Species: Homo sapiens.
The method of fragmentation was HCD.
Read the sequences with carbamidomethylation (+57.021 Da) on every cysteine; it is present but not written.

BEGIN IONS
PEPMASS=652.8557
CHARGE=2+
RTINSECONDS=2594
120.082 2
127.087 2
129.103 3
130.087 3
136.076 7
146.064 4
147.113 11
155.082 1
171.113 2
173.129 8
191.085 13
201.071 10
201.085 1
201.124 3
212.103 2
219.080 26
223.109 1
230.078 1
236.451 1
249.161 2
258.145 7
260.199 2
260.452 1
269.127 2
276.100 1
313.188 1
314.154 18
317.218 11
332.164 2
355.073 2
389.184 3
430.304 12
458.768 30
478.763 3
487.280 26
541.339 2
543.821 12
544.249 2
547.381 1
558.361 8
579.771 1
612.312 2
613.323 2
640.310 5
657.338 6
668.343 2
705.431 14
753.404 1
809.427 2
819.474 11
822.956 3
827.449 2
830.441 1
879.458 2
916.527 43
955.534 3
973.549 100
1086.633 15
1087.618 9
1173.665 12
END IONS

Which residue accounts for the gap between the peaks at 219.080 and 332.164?
The observed gap, 113.084, agrees with the residue mass of leucine or isoleucine (L/I), 113.084.

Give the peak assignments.
147.113 (y1 +K) | 260.199 (y2 +L) | 317.218 (y3 +G) | 430.304 (y4 +L) | 558.361 (y5 +Q) | 705.431 (y6 +F) | 819.474 (y7 +N) | 916.527 (y8 +P) | 458.768 (y8 2+) | 973.549 (y9 +G) | 487.280 (y9 2+) | 1086.633 (y10 +I) | 543.821 (y10 2+) | 1173.665 (y11 +S) | 219.080 (b2 +MS) | 332.164 (b3 +I) | 389.184 (b4 +G) | 129.103 (y1-H2O) | 130.087 (y1-NH3) | 541.339 (y5-NH3) | 478.763 (y9-NH3 2+) | 201.071 (b2-H2O) | 314.154 (b3-H2O) | 191.085 (a2) | 127.087 (internal-GP-CO) | 155.082 (internal-GP) | 171.113 (internal-IG) | 173.129 (internal-SI-CO) | 201.124 (internal-SI) | 212.103 (internal-PN) | 258.145 (internal-SIG) | 269.127 (internal-GPN) | 657.338 (internal-PNFQLG) | 120.082 (F immonium)

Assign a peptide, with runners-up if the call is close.
MSIGPNFQLGLK
Probability correct: 99%
Could also be: none

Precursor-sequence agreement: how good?
Calculated m/z: 652.8552; error: +0.8 ppm.